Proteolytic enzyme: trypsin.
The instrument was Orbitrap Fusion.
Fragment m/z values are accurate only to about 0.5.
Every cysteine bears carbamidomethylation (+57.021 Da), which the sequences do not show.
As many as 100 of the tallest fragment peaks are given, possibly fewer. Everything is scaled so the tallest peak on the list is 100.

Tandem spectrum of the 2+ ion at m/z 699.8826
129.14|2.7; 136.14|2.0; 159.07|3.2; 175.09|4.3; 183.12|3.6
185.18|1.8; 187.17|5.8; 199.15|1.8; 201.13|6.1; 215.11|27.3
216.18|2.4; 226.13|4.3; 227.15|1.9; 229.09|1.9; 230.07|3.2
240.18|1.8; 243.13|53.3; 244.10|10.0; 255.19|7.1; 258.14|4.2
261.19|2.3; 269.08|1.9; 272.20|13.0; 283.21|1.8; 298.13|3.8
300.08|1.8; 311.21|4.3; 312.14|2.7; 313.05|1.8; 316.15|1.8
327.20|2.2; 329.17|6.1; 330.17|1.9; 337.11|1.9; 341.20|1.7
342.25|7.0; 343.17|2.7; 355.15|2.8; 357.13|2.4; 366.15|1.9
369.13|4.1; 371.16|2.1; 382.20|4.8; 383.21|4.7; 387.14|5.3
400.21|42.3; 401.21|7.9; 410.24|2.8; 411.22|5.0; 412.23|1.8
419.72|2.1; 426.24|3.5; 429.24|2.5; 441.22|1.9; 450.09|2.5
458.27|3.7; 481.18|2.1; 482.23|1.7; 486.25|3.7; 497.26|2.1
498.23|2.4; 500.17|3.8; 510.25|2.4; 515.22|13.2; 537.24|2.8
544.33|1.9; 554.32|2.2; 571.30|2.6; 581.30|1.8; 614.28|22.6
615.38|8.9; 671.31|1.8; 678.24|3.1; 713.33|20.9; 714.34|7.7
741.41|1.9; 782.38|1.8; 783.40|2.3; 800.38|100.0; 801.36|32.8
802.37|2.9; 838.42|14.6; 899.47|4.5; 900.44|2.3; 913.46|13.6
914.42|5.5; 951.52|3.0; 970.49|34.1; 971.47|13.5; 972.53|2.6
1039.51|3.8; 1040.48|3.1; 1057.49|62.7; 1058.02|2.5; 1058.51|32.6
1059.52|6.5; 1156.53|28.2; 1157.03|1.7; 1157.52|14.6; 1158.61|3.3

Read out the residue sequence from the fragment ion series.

The uncharged mass of the precursor at m/z 699.8826 (2+) is 1397.751 Da.

The y-ion series, read from the C-terminus, with a start of 19.018 (water plus a proton):
y1 175.09: +156.07 = R
y2 272.20: +97.11 = P
y3 400.21: +128.01 = K/Q
y4 515.22: +115.01 = D
y5 614.28: +99.06 = V
y6 713.33: +99.05 = V
y7 800.38: +87.05 = S
y8 913.46: +113.08 = L/I
y9 970.49: +57.03 = G
y10 1057.49: +87.00 = S
y11 1156.53: +99.04 = V
Delta mass, final y ion to intact peptide (MH+): 242.23 = possibly E + L/I, or K/Q + N

Stepping through the b ions from the N-terminus, beginning from a proton (1.007):
b2 243.13: +242.12 = possibly E + L/I, or K/Q + N
b3 342.25: +99.12 = V
b4 429.24: +86.99 = S
b5 486.25: +57.01 = G

The steps fix [242.12 Da]VSGLSVVD(K/Q)PR, where a mass stands for residues that they leave open. I and L are not distinguished.

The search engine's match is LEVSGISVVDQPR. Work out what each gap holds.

242.12 = LE (calculated 242.127)
Whole peptide: calculated 1397.751 Da, measured 1397.751.

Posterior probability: 0.99
Explained peaks:
- 175.09: y1 +R
- 272.20: y2 +P
- 400.21: y3 +Q
- 515.22: y4 +D
- 614.28: y5 +V
- 713.33: y6 +V
- 357.13: y6++
- 800.38: y7 +S
- 913.46: y8 +I
- 970.49: y9 +G
- 1057.49: y10 +S
- 1156.53: y11 +V
- 243.13: b2 +LE
- 342.25: b3 +V
- 429.24: b4 +S
- 486.25: b5 +G
- 255.19: y2-NH3
- 382.20: y3-H2O
- 497.26: y4-H2O
- 498.23: y4-NH3
- 783.40: y7-NH3
- 1039.51: y10-H2O
- 411.22: b4-H2O
- 581.30: b6-H2O
- 215.11: a2
- 458.27: a5
- 571.30: a6
- 412.23: b4-H2O isotope
- 615.38: y5 isotope
- 714.34: y6 isotope
- 801.36: y7 isotope
- 914.42: y8 isotope
- 971.47: y9 isotope